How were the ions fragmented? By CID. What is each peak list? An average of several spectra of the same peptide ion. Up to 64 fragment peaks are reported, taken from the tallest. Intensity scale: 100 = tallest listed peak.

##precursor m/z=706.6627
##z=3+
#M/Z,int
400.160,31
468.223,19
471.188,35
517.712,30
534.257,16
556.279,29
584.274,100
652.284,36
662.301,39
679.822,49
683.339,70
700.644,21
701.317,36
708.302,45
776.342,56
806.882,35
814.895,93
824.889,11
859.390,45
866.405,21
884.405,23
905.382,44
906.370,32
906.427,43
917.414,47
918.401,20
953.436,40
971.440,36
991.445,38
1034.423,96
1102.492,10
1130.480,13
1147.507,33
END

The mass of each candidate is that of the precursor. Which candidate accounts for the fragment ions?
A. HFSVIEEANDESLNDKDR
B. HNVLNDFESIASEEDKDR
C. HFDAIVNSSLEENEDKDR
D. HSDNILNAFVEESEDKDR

C = HFDAIVNSSLEENEDKDR.

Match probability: 99%
Ions assigned:
* 662.301 = y(5)
* 776.342 = y(6)
* 905.382 = y(7)
* 1034.423 = y(8)
* 517.712 = y(8)(2+)
* 1147.507 = y(9)
* 917.414 = y(16)(2+)
* 400.160 = b(3)
* 471.188 = b(4)
* 584.274 = b(5)
* 683.339 = b(6)
* 884.405 = b(8)
* 971.440 = b(9)
* 1130.480 = y(9)-17
* 652.284 = y(11)-18(2+)
* 866.405 = b(8)-18
* 953.436 = b(9)-18
* 534.257 = b(10)-17(2+)
* 556.279 = a(5)
* 700.644 = precursor-18(3+)
* 906.370 = y(7) isotope